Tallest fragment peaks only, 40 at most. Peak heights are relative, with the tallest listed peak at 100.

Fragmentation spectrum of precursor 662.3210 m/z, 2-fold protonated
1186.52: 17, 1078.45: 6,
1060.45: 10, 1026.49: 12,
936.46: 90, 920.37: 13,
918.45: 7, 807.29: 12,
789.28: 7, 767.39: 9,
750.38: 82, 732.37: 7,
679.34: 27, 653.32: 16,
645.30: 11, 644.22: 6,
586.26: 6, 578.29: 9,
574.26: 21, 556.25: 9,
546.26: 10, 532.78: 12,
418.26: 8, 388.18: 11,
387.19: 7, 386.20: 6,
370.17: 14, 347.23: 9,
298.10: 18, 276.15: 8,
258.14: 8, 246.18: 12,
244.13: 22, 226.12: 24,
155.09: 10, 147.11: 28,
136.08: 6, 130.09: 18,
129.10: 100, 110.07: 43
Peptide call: GSDKWATC(cam)ATVK [0.99]
Precursor error: -1.1 ppm
Cleavages seen: 9 of 11
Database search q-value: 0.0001
From protein: Titin (TTN, Q8WZ42)
Organism: Homo sapiens
Residues whose order the peaks leave open: G1-D3
Annotation: y1 = 147.11, y2 = 246.18, y3 = 347.23, y4 = 418.26, y5 = 578.29, y6 = 679.34, y7 = 750.38, y8 = 936.46, y9^2 = 532.78, b4 = 388.18, b5 = 574.26, b6 = 645.30, b10 = 1078.45, y1-18 = 129.10, y1-17 = 130.09, y7-18 = 732.37, y8-18 = 918.45, b4-18 = 370.17, b5-18 = 556.25, b10-18 = 1060.45, a5 = 546.26, precursor-18^2 = 653.32, internal-DK = 244.13

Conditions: The sample was obtained from Homo sapiens. Sample details: material: right atrium biopsy; clinical group: mitral valve regurgitation; fraction: 3. Protease used: trypsin. Instrument: Q Exactive; fragmentation: HCD.